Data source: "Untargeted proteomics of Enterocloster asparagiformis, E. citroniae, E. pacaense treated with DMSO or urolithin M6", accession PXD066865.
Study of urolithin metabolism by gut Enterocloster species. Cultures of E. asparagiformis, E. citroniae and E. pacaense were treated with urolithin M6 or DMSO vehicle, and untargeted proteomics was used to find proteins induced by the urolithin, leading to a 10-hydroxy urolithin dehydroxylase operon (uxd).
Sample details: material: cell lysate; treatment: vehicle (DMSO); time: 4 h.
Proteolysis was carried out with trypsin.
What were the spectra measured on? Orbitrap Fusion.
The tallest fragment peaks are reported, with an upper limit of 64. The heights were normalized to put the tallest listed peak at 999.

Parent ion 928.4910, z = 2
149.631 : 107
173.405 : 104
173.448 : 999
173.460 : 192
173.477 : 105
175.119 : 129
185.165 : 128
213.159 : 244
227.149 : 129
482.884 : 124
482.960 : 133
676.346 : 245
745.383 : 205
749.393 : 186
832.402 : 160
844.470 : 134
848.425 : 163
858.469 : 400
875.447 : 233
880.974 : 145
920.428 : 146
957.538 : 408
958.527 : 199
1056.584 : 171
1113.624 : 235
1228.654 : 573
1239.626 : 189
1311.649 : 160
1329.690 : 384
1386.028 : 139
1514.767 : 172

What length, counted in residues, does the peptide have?
17 residues.

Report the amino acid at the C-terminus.
R, arginine.

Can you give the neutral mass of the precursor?
Result 1854.967 Da; calc: (m/z − 1.00728) × 2.

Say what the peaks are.
y1 +R at 175.119, y6 at 745.383, y7 +L at 858.469, y8 +V at 957.538, y10 +GV at 1113.624, y11 +N(deam) at 1228.654, y12 +T at 1329.690, y14 +GQ at 1514.767, b2 +VL at 213.159, y14-NH3++ at 749.393, a2 at 185.165

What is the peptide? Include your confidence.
{"VLEGQTN(deam)GVVLDDQVLR": "secure, 99%"}

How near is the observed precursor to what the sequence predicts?
Error in ppm: -0.7 (calculated m/z 928.4916).

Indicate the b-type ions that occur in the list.
b2.

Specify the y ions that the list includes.
y1, y6, y7, y8, y10, y11, y12 and y14.

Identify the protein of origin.
DUF3798 domain-containing protein (ABID13_000408, A0AA41K483, Enterocloster citroniae), residues 354 to 370.